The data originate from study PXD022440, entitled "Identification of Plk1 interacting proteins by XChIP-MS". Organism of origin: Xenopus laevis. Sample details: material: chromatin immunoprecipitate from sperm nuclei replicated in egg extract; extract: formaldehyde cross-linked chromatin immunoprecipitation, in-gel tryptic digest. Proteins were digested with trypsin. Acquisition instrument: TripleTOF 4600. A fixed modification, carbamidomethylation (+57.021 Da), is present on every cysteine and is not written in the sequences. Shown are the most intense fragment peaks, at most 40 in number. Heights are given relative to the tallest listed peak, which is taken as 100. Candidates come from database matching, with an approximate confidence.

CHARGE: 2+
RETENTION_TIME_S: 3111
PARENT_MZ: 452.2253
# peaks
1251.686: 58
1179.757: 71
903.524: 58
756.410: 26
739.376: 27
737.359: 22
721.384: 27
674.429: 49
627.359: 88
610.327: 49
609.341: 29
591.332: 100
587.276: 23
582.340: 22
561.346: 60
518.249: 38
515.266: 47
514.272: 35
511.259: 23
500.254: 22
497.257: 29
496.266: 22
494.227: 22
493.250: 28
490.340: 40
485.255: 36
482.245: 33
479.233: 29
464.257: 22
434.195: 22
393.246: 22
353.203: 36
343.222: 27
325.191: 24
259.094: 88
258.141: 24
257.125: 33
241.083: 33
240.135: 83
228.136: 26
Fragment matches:
518.249 y4+
258.141 b3+
514.272 b5+
259.094 y2-H2O+
240.135 b3-H2O+
609.341 b6-H2O+
610.327 b6-NH3+
739.376 b7-NH3+
Proposed peptide: GTVQQLEE (good, 90%)
Modified residues: none
Explained intensity: 24%
Cleavages seen: 3 of 7
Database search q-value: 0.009
Precursor neutral mass: 902.436 Da